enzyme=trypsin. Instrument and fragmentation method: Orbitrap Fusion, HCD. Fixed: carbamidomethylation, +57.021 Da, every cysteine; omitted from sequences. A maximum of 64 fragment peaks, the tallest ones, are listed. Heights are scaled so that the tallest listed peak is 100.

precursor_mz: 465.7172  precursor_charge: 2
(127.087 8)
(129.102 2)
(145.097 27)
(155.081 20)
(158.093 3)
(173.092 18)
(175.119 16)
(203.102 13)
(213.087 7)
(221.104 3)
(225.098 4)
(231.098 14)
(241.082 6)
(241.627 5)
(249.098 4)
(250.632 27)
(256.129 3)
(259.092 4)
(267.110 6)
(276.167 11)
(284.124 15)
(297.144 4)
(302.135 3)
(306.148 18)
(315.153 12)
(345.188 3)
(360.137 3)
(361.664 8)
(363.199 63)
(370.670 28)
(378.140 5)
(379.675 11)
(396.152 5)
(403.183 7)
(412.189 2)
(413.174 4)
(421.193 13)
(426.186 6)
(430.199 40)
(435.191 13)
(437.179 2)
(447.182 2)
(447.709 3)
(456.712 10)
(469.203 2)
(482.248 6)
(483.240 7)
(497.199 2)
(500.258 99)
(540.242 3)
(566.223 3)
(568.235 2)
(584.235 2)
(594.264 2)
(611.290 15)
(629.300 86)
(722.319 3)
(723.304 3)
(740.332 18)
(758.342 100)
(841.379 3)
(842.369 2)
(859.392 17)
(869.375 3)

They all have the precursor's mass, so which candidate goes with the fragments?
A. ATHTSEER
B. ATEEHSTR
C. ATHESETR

Candidate B: ATEEHSTR.

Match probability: 99%
Ions assigned: 145.097 a2, 155.081 b2-H2O, 158.093 y1-NH3, 173.092 b2, 175.119 y1, 203.102 internal TE-CO, 213.087 internal TE-H2O, 225.098 internal HS, 231.098 internal TE, 241.082 internal EE-H2O, 241.627 y4-H2O^2+, 249.098 internal EH-H2O, 250.632 y4^2+, 259.092 internal EE, 267.110 internal EH, 276.167 y2, 284.124 b3-H2O, 302.135 b3, 306.148 y5-H2O^2+, 315.153 y5^2+, 345.188 y3-H2O, 360.137 internal TEE, 363.199 y3, 370.670 y6-H2O^2+, 378.140 internal EEH-H2O, 379.675 y6^2+, 396.152 internal EEH, 421.193 y7-H2O^2+, 430.199 y7^2+, 456.712 parent-H2O^2+, 482.248 y4-H2O, 497.199 internal TEEH, 500.258 y4, 540.242 a5, 568.235 b5, 611.290 y5-H2O, 629.300 y5, 740.332 y6-H2O, 758.342 y6, 841.379 y7-H2O, 842.369 y7-NH3, 859.392 y7